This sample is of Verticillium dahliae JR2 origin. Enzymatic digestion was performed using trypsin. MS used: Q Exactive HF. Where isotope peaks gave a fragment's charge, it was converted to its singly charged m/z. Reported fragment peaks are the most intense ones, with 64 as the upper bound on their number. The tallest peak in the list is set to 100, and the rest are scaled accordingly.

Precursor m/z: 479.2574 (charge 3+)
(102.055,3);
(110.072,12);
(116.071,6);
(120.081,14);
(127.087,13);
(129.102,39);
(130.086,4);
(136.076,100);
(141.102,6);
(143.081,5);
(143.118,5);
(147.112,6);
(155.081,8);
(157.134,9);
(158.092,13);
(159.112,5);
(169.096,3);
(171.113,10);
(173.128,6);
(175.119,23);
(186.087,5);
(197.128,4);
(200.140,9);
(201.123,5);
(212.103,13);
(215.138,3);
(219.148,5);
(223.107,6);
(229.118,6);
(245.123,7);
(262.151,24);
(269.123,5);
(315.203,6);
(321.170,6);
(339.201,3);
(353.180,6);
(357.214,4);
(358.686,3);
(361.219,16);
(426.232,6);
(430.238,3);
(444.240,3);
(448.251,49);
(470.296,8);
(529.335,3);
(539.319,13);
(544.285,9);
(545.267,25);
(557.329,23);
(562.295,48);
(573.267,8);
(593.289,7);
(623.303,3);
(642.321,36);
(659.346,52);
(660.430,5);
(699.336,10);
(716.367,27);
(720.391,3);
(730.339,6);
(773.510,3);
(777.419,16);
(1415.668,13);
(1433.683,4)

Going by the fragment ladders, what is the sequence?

The precursor ion at m/z 479.2574 carries charge 3+, so its neutral mass is 1434.750 Da.

Reading from the C-terminal end, the y series starts at water plus a proton (19.018):
y1 175.119: +156.101 = R
y2 262.151: +87.032 = S
y3 361.219: +99.068 = V
y4 448.251: +87.032 = S
y5 562.295: +114.044 = N
y6 659.346: +97.051 = P
y7 716.367: +57.021 = G
Gap from the last y ion to MH+: 719.39 = a gap, not read here

Series: b; read from: N-terminus; start: a proton (1.007):
b ion 357.214: +356.207 = a gap, not read here
b ion 470.296: +113.082 = L/I
b ion 557.329: +87.033 = S
b ion 720.391: +163.062 = Y
b ion 777.419: +57.028 = G

Reading, N- to C-terminus: [356.207 Da]LSYGPNSVSR (unresolved stretches are given as masses). Any L could be I.

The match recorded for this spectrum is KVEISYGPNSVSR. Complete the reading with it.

Gap 356.207 -> KVE (356.206)
Total: 1434.747 Da calculated, 1434.750 Da from the precursor.

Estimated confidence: 0.99
Peak annotations: 102.055 imm(E), 127.087 internal GP-CO, 136.076 imm(Y), 155.081 internal GP, 158.092 y1-NH3, 173.128 internal IS-CO, 175.119 y1, 201.123 internal IS, 212.103 internal PN, 229.118 internal VE, 245.123 y2-NH3, 262.151 y2, 269.123 internal GPN, 321.170 y6-H2O++, 339.201 b3-H2O, 357.214 b3, 358.686 y7++, 361.219 y3, 430.238 y4-H2O, 448.251 y4, 470.296 b4, 529.335 a5, 539.319 b5-H2O, 544.285 y5-H2O, 545.267 y5-NH3, 557.329 b5, 562.295 y5, 642.321 y6-NH3, 659.346 y6, 699.336 y7-NH3, 716.367 y7, 720.391 b6, 777.419 b7